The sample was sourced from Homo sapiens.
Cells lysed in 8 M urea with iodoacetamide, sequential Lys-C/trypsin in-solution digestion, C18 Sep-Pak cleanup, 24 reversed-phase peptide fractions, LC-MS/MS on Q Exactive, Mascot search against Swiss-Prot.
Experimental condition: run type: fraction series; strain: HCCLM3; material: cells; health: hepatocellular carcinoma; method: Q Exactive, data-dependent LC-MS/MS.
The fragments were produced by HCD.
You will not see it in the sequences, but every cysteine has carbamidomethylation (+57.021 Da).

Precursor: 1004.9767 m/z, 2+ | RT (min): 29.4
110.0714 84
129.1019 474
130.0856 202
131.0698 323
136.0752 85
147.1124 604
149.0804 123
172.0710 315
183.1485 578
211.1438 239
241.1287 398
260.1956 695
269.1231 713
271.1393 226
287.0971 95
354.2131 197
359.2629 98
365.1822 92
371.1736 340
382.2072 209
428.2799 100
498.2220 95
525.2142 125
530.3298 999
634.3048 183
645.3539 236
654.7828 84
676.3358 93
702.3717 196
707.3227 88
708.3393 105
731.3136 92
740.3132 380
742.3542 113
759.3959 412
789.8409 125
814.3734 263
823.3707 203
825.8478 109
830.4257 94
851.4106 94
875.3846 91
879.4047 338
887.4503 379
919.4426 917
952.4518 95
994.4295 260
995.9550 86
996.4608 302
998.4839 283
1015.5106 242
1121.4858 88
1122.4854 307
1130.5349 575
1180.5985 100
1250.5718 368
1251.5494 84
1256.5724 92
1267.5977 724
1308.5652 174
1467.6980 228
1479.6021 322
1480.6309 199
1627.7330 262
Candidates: {"GNPICSLHDQGAGGN(+0.98)GNVLK": "99%"}
PTMs: deamidation on N15
Molecular formula: C82H133N27O30S
Theoretical neutral mass: 2007.9432 Da
Cleavages seen: 16 of 19
Organism: Homo sapiens
Observed mass: 2007.939 Da
Peak assignments: 147.11 y1, 260.20 y2, 359.26 y3, 530.33 y5, 645.35 y6, 702.37 y7, 759.40 y8, 830.43 y9, 887.45 y10, 1015.51 y11, 1130.53 y12, 1267.60 y13, 634.30 y13²⁺, 1467.70 y15, 1627.73 y16, 814.37 y16²⁺, 919.44 y18²⁺, 172.07 b2, 269.12 b3, 382.21 b4, 742.35 b7, 879.40 b8, 994.43 b9, 1122.49 b10, 1250.57 b12, 1479.60 b15, 740.31 b15²⁺, 825.85 b17²⁺, 875.38 b18²⁺, 129.10 y1-H2O, 130.09 y1-NH3, 998.48 y11-NH3, 365.18 b4-NH3, 525.21 b5-NH3, 731.31 b15-H2O²⁺, 241.13 a3, 354.21 a4, 851.41 a8, 995.96 precursor-H2O²⁺, 996.46 precursor-NH3²⁺, 183.15 int(PI-CO), 211.14 int(PI), 271.14 int(GNV), 287.10 int(N(+0.98)GN), 371.17 int(PIC), 110.07 Imm-H